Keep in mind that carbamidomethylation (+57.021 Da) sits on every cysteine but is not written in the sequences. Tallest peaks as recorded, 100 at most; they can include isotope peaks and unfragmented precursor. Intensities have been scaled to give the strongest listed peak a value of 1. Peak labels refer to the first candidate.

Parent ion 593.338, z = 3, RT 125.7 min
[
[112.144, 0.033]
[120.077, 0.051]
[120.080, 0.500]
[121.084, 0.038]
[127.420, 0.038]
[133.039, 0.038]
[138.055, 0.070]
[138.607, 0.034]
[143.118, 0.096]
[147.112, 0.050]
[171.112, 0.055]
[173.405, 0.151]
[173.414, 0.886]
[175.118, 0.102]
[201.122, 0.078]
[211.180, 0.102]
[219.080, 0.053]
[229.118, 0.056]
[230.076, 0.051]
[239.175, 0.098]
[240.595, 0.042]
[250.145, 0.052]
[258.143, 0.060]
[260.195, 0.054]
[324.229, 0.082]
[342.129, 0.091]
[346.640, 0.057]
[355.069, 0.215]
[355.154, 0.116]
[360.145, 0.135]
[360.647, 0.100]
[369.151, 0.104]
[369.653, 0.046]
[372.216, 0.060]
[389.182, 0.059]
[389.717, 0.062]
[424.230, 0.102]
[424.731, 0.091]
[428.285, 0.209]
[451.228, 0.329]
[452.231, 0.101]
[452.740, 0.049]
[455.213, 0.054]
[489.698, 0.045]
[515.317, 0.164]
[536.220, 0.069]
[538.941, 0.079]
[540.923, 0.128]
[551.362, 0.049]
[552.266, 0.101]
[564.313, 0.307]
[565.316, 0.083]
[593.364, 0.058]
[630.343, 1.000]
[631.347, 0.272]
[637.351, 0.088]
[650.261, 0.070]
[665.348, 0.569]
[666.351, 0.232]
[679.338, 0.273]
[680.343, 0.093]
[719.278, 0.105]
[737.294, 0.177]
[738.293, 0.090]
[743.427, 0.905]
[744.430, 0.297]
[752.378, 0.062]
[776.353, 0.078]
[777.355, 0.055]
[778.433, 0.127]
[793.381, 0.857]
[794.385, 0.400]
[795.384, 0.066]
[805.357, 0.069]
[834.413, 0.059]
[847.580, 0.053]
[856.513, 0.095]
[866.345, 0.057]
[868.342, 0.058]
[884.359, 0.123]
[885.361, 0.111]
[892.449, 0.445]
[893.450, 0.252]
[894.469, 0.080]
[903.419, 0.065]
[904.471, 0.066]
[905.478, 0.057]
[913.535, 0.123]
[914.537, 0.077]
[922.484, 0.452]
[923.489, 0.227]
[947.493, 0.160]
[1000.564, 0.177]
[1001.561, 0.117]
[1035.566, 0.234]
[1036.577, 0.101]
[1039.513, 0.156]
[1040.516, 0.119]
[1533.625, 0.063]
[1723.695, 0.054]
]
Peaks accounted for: 147.112 = y1, 258.143 = int. LSG, 260.195 = y2, 324.229 = int. PLL, 342.129 = int. PED, 372.216 = y7^2, 428.285 = y4, 455.213 = b4, 515.317 = y5, 552.266 = b5, 630.343 = y6, 631.347 = y6 iso1, 637.351 = a6, 665.348 = b6, 666.351 = b6 iso1, 743.427 = y7, 744.430 = y7 iso1, 778.433 = b7, 856.513 = y8, 904.471 = b9-H2O, 905.478 = b9-H2O iso1, 913.535 = y9, 914.537 = y9 iso1, 922.484 = b9, 923.489 = b9 iso1, 1000.564 = y10, 1001.561 = y10 iso1, 1035.566 = b10, 1036.577 = b10 iso1
Hits:
1) LPEDPLLSGLLDSPALK | confident, 99%
Mods: none
Molecular formula: C81H136N18O26
Calculated mass: 1776.9873 Da
Backbone bonds with an ion: 12 of 16
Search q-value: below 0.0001
Taxon: Homo sapiens
Neutral mass: 1776.992 Da
Order not fixed by the main ion series: L1-D4, P14-A15

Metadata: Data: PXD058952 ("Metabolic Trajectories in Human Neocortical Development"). Sample origin: Homo sapiens. The peptides come from proteins digested with trypsin. Spectra were acquired by HCD fragmentation; the instrument was Orbitrap Fusion.